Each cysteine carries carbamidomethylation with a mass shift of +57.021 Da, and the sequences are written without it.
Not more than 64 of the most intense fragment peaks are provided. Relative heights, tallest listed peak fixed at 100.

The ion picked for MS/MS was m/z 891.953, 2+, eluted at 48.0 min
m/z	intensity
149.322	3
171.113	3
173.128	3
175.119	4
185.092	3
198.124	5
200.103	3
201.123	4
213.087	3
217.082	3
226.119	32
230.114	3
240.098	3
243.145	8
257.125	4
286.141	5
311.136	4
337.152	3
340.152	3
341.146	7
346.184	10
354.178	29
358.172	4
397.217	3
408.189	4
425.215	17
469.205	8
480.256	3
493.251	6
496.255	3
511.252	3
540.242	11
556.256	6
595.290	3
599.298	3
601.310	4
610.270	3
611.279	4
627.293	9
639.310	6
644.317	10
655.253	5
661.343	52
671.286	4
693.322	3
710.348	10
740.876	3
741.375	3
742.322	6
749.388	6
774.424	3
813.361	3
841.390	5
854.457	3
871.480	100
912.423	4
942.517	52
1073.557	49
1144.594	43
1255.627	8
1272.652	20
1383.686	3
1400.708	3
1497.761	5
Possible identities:
- AVDPQQAMAPIPAFGGGR - secure, 99%
PTMs: none | Molecular formula: C78H123N23O23S | Calculated monoisotopic mass: 1781.8883 Da | Matched intensity: 85% | Termini: one end was not made by the enzyme
Peaks accounted for: 171.11 = b2, 175.12 = y1, 185.09 = DP-CO internal, 198.12 = PQ-CO internal, 200.10 = QA internal, 213.09 = DP internal, 226.12 = PQ internal, 257.13 = QQ internal, 286.14 = b3, 341.15 = DPQ internal, 346.18 = y4, 354.18 = PQQ internal, 425.22 = PQQA internal, 469.21 = DPQQ internal, 493.25 = y5, 511.25 = b5, 556.26 = PQQAM internal, 627.29 = PQQAMA internal, 639.31 = b6, 644.32 = y7-NH3, 661.34 = y7, 693.32 = b7-NH3, 710.35 = b7, 740.88 = y15-NH3++, 741.38 = y15-NH3++ 13C, 749.39 = y15++, 774.42 = y8, 841.39 = b8, 854.46 = y9-NH3, 871.48 = y9, 912.42 = b9, 942.52 = y10, 1073.56 = y11, 1144.59 = y12, 1255.63 = y13-NH3, 1272.65 = y13, 1383.69 = y14-NH3, 1400.71 = y14, 1497.76 = y15

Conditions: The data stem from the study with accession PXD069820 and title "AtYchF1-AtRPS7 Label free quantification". Origin (species): Arabidopsis thaliana. Sample details: material: whole seedlings; time: 11 days old. Proteolytic enzyme: trypsin. MS2 spectra: HCD, acquired on Orbitrap Fusion Lumos.